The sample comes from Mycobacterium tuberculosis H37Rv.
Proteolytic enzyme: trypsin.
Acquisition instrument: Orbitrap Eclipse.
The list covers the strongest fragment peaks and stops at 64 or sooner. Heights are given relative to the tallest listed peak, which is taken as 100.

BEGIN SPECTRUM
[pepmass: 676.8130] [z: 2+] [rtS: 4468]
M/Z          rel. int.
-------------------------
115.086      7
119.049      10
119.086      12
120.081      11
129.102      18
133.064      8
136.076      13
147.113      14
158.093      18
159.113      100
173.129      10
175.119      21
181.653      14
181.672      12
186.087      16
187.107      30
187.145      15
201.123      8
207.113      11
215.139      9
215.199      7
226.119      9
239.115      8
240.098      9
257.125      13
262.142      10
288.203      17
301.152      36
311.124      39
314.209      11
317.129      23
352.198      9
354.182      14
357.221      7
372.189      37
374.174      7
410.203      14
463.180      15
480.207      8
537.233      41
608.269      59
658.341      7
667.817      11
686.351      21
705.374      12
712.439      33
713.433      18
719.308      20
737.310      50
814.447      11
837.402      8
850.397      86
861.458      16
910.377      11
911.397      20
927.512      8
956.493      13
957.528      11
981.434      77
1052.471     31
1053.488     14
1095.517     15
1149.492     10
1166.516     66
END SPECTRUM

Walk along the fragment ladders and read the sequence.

Taking the precursor at m/z 676.8130 with its charge of 2+, we get a neutral mass of 1351.611 Da.

Series: y; read from: C-terminus; start: water plus a proton (19.018):
y1 147.113: +128.095 = K
y2 262.142: +115.029 = D
y? 480.207: +218.065 = a gap that fits A + M(+15.99), or M + S (order open)
y? 537.233: +57.026 = G
y? 608.269: +71.036 = A
y? 737.310: +129.041 = E
y? 850.397: +113.087 = L/I
y? 981.434: +131.037 = M
y? 1052.471: +71.037 = A
y? 1166.516: +114.045 = N
Taking the last y ion from MH+ leaves 186.10 = a gap that fits S + V (order open)

For the b series, read from the N-terminus and start from a proton (1.007):
b2 187.107: +186.100 = a gap that fits S + V (order open)
b3 301.152: +114.045 = N
b4 372.189: +71.037 = A

These singly charged ions give only part of the sequence: [gap 186.100]NAMLEAG[gap 218.065]DK. L = Leu or Ile.

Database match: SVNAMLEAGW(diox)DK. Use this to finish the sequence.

186.100 = SV (calculated 186.100)
218.065 = W(diox) (calculated 218.069)
The peptide's calculated mass is 1351.608 Da.

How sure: 90%
Explained peaks: y1-H2O at 129.10, y1 at 147.11, int. NA-CO at 158.09, a2 at 159.11, int. NA at 186.09, b2 at 187.11, y2 at 262.14, b3 at 301.15, int. NAM at 317.13, b4-H2O at 354.18, b4 at 372.19, int. MLE at 374.17, y3-NH3 at 463.18, y3 at 480.21, y4 at 537.23, y5 at 608.27, p-H2O++ at 667.82, y6-H2O at 719.31, y6 at 737.31, y7 at 850.40, y8 at 981.43, y9 at 1052.47, y10-NH3 at 1149.49, y10 at 1166.52